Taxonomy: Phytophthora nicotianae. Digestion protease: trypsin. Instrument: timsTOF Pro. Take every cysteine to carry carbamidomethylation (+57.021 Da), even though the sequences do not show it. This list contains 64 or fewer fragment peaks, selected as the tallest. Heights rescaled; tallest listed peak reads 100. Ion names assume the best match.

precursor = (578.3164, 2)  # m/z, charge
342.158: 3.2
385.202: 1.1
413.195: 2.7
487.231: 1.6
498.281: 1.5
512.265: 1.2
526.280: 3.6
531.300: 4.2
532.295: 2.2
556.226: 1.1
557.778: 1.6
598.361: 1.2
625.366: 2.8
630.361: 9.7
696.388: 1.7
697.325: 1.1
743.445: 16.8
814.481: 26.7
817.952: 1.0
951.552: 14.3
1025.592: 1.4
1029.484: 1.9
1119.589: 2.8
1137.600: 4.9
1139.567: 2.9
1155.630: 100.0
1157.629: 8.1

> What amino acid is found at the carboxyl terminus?
Arginine, i.e. R.

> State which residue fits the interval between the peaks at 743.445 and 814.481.
Observed difference: 71.036. Matching residue: alanine (A). Residue mass: 71.037.

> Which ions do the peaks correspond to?
1155.630 p, 814.481 y8, 743.445 y7, 630.361 y6, 526.280 b5, 342.158 b3, 413.195 b4, 696.388 b7, 385.202 a4

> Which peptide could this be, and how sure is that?
FGHAIVAGIDR [confident, 99%]

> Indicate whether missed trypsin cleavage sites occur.
Missed sites: 0.